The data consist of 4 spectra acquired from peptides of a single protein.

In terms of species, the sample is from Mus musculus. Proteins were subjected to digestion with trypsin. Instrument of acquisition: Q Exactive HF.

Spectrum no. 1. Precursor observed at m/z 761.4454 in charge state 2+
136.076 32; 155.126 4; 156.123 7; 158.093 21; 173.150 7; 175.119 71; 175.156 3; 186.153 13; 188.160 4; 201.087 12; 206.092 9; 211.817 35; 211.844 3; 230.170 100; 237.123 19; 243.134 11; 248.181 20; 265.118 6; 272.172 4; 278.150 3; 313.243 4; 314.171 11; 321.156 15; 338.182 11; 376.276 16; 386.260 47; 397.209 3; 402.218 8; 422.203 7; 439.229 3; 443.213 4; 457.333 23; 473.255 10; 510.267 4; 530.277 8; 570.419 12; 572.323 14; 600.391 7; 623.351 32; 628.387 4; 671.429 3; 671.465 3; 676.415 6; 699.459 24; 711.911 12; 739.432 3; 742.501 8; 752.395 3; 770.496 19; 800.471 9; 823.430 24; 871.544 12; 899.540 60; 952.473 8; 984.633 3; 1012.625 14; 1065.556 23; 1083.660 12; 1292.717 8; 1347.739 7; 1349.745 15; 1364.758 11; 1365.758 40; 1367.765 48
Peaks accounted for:
- imm(Y), 136.076
- y1-NH3, 158.093
- y1, 175.119
- int. EA, 201.087
- tag ion, 230.170
- int. TY-CO, 237.123
- int. LE, 243.134
- int. TY, 265.118
- int. LEA, 314.171
- y2-NH3, 321.156
- y2, 338.182
- y3-NH3, 422.203
- y3, 439.229
- int. LEAE, 443.213
- b2, 457.333
- y4, 510.267
- b3, 570.419
- int. K[+229.1629]LE, 600.391
- y5, 623.351
- int. K[+229.1629]LEA, 671.429
- a4, 671.465
- b4, 699.459
- y10++, 711.911
- a5, 742.501
- y6, 752.395
- b5, 770.496
- y7, 823.430
- a6, 871.544
- b6, 899.540
- y8, 952.473
- a7, 984.633
- b7, 1012.625
- y9, 1065.556
- b8, 1083.660
Best hit: VK[+229.1629]LEAEIATYR
Certainty: 99%

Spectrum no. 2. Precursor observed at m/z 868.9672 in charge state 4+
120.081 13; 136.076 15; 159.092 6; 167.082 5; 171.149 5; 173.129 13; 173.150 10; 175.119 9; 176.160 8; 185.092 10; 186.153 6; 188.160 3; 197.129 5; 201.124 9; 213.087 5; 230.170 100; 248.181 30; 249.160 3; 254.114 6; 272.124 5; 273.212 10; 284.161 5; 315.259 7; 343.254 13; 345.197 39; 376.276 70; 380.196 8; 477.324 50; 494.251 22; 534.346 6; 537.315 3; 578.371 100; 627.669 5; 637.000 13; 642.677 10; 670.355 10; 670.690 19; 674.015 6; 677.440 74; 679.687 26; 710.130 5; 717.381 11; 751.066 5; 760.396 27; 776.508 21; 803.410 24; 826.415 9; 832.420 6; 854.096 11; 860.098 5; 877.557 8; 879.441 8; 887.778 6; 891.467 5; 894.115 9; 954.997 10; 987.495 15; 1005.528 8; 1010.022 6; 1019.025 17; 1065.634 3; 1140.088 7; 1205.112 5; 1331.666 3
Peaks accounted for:
- imm(Y), 136.076
- imm(W), 159.092
- int. TV-CO, 173.129
- int. TV, 201.124
- tag ion, 230.170
- b1, 345.197
- y1, 376.276
- b4++, 380.196
- y2, 477.324
- b6++, 494.251
- y3, 578.371
- b11+++, 637.000
- y4, 677.440
- b12+++, 679.687
- b13+++, 717.381
- b14+++, 760.396
- y5, 776.508
- b15+++, 803.410
- b16+++, 832.420
- y6, 877.557
- b11++, 954.997
- b6, 987.495
- b12-H2O++, 1010.022
- b12++, 1019.025
- y8, 1065.634
- b14++, 1140.088
Best hit: [+229.1629]-N[+0.9840]REELDK[+229.1629]YWSQQIEESTTVVTTK[+229.1629]
Certainty: 99%

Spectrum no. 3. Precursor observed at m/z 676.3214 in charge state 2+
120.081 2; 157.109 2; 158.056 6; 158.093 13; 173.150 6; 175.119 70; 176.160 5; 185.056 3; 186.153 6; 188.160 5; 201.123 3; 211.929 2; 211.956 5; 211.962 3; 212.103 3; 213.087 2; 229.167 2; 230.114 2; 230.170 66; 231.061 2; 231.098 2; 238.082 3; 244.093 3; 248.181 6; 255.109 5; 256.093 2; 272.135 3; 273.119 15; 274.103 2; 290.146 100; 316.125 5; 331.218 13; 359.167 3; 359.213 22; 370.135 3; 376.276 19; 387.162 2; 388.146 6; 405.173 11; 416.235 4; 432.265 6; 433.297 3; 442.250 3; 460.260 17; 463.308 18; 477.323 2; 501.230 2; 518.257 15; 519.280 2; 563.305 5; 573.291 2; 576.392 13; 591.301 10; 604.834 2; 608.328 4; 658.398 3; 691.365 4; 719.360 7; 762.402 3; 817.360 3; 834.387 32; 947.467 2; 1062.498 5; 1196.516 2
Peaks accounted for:
- y1-H2O, 157.109
- y1-NH3, 158.093
- y1, 175.119
- tag ion, 230.170
- int. N[+0.9840]D, 231.061
- int. QD, 244.093
- y2-H2O, 272.135
- y2-NH3, 273.119
- y2, 290.146
- a1, 331.218
- b1, 359.213
- y3-H2O, 387.162
- y3-NH3, 388.146
- y3, 405.173
- a2, 432.265
- b2-H2O, 442.250
- b2, 460.260
- y4-NH3, 501.230
- y4, 518.257
- a3, 563.305
- b3-H2O, 573.291
- b3, 591.301
- a4, 691.365
- b4, 719.360
- b5-NH3, 817.360
- b5, 834.387
- b6, 947.467
- b7, 1062.498
Best hit: [+229.1629]-ETMQDLN[+0.9840]DR
Certainty: 99%

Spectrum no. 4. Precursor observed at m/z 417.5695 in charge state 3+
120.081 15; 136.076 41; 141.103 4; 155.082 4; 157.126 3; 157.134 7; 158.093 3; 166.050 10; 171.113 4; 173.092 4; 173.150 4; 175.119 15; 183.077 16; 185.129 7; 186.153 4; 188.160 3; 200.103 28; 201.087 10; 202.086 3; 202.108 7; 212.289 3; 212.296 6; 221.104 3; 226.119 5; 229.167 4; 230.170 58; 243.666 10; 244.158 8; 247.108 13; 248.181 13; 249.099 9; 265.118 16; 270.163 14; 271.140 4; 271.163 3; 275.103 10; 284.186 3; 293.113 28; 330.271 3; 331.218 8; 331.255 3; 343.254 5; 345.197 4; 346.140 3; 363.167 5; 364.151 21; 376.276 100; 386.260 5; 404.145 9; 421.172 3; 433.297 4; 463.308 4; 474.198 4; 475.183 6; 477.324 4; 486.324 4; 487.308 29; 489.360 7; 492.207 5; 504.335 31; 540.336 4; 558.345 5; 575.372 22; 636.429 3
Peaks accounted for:
- imm(Y), 136.076
- int. AL-CO, 157.134
- int. EA-CO, 173.092
- b2-NH3, 183.077
- int. AL, 185.129
- b2, 200.103
- int. EA, 201.087
- tag ion, 230.170
- y2-NH3++, 244.158
- int. YE-CO, 265.118
- int. YE-H2O, 275.103
- int. YE, 293.113
- b3-NH3, 346.140
- b3, 363.167
- int. YEA, 364.151
- y1, 376.276
- int. QYE, 421.172
- b4-H2O, 474.198
- b4-NH3, 475.183
- y2-H2O, 486.324
- y2-NH3, 487.308
- b4, 492.207
- y2, 504.335
- y3-NH3, 558.345
- y3, 575.372
Best hit: AQYEALAQK[+229.1629]
Certainty: 99%

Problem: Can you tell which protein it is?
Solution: Keratin, type I cytoskeletal 18 (Krt18, P05784).

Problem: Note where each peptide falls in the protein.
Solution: ETMQDLNDR (74-82), AQYEALAQK (247-255), NREELDKYWSQQIEESTTVVTTK (256-278), VKLEAEIATYR (364-374).

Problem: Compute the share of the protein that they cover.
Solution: 52 out of 423 residues (12%).